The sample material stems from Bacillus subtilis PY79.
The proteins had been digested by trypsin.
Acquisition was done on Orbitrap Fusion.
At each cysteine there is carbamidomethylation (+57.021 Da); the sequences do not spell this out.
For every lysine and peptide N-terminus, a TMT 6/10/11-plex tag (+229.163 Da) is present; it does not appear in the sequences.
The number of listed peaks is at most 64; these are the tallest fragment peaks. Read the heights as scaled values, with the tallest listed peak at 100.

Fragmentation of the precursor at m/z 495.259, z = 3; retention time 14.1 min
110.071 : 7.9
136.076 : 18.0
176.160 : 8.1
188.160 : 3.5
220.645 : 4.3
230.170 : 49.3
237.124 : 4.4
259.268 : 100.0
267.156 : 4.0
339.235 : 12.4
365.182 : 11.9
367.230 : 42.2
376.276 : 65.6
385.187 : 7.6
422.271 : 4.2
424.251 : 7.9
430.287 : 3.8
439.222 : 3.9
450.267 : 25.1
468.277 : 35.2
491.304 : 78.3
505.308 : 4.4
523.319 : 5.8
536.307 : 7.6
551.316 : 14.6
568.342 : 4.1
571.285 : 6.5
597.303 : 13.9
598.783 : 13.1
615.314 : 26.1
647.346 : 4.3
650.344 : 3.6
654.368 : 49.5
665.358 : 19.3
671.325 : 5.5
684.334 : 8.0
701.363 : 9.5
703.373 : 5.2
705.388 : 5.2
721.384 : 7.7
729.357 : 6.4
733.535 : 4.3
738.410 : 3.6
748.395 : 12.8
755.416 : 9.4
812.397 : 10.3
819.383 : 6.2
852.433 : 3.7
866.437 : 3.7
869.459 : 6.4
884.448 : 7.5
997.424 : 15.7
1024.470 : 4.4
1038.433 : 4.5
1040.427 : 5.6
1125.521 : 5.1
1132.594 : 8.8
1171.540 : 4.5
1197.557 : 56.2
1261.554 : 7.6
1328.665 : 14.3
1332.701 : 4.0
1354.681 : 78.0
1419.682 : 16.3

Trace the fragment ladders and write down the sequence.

Taking the precursor at m/z 495.259 with its charge of 3+, we get a neutral mass of 1482.755 Da.

y ladder (C-terminus first), start = water + proton (19.018):
y1 376.276: +357.258 = K(+229.16)
y2 491.304: +115.028 = D
y3 654.368: +163.064 = Y
y4 755.416: +101.048 = T
y5 869.459: +114.043 = N
Last y -> MH+ (whole peptide): 614.30 = residues not identified by this step

For the b series, read from the N-terminus and start from a proton (1.007):
b1 367.230: +366.223 = H with the terminal +229.16
b2 468.277: +101.047 = T
b3 615.314: +147.037 = M(+15.99)
b4 729.357: +114.043 = N

The match is the peptide HTM(+15.99)NTYDK. Its calculated mass is 1482.754 Da.

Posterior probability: 99%
What each peak is: immonium H 110.071, immonium Y 136.076, intact tag 230.170, a1 339.235, b4++ 365.182, b1 367.230, y1 376.276, b2-H2O 450.267, b2 468.277, y2 491.304, b3-CH4SO 551.316, b3-H2O 597.303, b3 615.314, y3 654.368, b4-CH4SO 665.358, a4 701.363, b4 729.357, y4 755.416, b5-H2O 812.397, y5-NH3 852.433, y5 869.459